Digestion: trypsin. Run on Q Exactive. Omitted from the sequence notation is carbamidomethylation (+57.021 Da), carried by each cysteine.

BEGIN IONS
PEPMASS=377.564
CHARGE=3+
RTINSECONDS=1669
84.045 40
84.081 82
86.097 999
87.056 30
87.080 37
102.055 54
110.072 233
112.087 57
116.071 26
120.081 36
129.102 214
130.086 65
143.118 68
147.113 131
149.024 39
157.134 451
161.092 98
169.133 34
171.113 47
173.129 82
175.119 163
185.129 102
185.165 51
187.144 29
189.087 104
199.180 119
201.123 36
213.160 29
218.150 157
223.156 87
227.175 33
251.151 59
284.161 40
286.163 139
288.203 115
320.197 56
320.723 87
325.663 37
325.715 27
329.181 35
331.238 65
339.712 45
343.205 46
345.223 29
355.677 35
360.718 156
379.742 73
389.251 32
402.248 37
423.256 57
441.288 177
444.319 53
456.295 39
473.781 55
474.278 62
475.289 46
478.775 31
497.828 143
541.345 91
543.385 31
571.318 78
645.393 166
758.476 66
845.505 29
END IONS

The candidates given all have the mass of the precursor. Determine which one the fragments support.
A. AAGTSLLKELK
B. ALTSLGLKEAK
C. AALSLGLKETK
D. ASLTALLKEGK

Answer: B
b and y ion matches: 1 for A, 10 for B, 1 for C and 3 for D.

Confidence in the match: high
Peak labels: 84.045 imm. E-H2O | 84.081 imm. K-NH3 | 86.097 imm. L/I | 102.055 imm. E | 129.102 y1-H2O | 130.086 y1-NH3 | 143.118 internal LG-CO | 147.113 y1 | 157.134 a2 | 161.092 internal TS-CO | 171.113 internal LG | 185.129 b2 | 189.087 internal TS | 201.123 y2-NH3 | 218.150 y2 | 329.181 y3-H2O | 379.742 y7++ | 423.256 y8++ | 473.781 y9++ | 475.289 y4 | 645.393 y6 | 758.476 y7 | 845.505 y8